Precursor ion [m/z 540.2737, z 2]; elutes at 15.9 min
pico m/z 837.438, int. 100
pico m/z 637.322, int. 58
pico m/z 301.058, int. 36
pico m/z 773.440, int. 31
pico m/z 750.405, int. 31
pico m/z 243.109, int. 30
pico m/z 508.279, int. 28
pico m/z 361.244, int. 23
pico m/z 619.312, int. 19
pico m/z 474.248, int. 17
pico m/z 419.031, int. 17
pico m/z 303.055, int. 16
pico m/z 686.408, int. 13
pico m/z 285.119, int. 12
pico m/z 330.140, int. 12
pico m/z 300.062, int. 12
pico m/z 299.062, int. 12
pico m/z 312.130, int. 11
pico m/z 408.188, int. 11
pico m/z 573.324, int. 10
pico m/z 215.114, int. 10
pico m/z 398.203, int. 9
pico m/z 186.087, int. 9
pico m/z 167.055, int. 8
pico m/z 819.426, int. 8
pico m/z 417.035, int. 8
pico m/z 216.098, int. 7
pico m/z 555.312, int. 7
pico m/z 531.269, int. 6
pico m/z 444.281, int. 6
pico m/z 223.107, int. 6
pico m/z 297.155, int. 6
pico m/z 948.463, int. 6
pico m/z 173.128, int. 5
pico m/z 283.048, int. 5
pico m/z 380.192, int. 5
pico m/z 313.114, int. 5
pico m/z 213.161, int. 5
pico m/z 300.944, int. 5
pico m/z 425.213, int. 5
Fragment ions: [(361.244, "y2+"), (508.279, "y3+"), (637.322, "y4+"), (750.405, "y5+"), (837.438, "y6+"), (243.109, "b3+"), (330.140, "b4+"), (444.281, "y3-CH4SO+"), (573.324, "y4-CH4SO+"), (619.312, "y4-H2O+"), (686.408, "y5-CH4SO+"), (773.440, "y6-CH4SO+"), (819.426, "y6-H2O+"), (948.463, "y7-NH3+"), (474.248, "y7-H2O++"), (312.130, "b4-H2O+"), (313.114, "b4-NH3+"), (425.213, "b5-H2O+"), (215.114, "a3+"), (531.269, "precursor-H2O++"), (186.087, "int(GQ)"), (216.098, "int(QS)")]
Potential peptides:
1. GGQSLEM[Oxidation]K[hydroxyisobutyryl]K - medium
2. GGQSLEM[Oxidation]KK[hydroxyisobutyryl] - very low

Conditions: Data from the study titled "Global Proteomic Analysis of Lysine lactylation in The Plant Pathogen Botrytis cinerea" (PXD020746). Sample conditions: organism: Botrytis cinerea; strain: B05.10; material: mycelium; genotype: wild type; medium: YEPD; extract: anti-lactyllysine enriched tryptic peptides. Enzymatic digestion was performed using trypsin. Which instrument and fragmentation? Q Exactive HF and HCD.